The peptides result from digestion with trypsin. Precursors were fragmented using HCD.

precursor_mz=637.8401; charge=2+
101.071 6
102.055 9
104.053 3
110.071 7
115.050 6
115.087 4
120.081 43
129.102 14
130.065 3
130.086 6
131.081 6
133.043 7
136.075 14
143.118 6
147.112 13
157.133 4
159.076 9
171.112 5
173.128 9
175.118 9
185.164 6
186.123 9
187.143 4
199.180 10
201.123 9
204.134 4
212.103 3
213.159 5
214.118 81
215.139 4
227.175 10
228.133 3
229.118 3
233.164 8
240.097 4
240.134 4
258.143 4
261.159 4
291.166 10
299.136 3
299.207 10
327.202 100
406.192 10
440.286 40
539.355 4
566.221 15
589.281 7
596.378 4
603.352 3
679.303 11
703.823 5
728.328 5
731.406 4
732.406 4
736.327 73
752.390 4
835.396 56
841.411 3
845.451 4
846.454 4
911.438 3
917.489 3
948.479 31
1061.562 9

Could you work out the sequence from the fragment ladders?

For the precursor at m/z 637.8401 in charge state 2+, the neutral mass is 1273.666 Da.

y fragments, read from the C-terminus, starting with one water and one proton (19.018):
y1 147.112: +128.094 = K
y2 204.134: +57.022 = G
y3 291.166: +87.032 = S
y4 406.192: +115.026 = D
y5 566.221: +160.029 = C(+57.02)
y6 679.303: +113.082 = L/I
y7 736.327: +57.024 = G
y8 835.396: +99.069 = V
y9 948.479: +113.083 = L/I
y10 1061.562: +113.083 = L/I
From the end of the y ladder to the whole peptide (MH+): 213.11 = tentatively G + R, or N + V, order unknown

b series | from N-terminus | start H+ (1.007):
b ion 115.050: +114.043 = maybe N, or G + G
b ion 214.118: +99.068 = V
b ion 327.202: +113.084 = L/I
b ion 440.286: +113.084 = L/I
b ion 539.355: +99.069 = V
b ion 596.378: +57.023 = G

Reading, N- to C-terminus: <114.043>VLLVGLC(+57.02)DSGK (unresolved stretches are given as masses). Read L as L or I.

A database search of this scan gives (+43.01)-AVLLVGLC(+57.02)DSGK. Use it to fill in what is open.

114.043: (+43.01)-A, 114.043 by calculation
The whole peptide comes to 1273.670 Da, against 1273.666 measured.

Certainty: 0.99
Fragment ions: b1+ = 115.050, y1-H2O+ = 129.102, y1-NH3+ = 130.086, C(cam) immonium = 133.043, int. GL-CO = 143.118, y1+ = 147.112, int. GL = 171.112, int. VL-CO = 185.164, a2+ = 186.123, int. LL-CO = 199.180, y2+ = 204.134, int. VL = 213.159, b2+ = 214.118, int. LL = 227.175, y3+ = 291.166, a3+ = 299.207, b3+ = 327.202, y4+ = 406.192, b4+ = 440.286, b5+ = 539.355, y5+ = 566.221, b6+ = 596.378, y6+ = 679.303, y7+ = 736.327, y8+ = 835.396, y9+ = 948.479, y10+ = 1061.562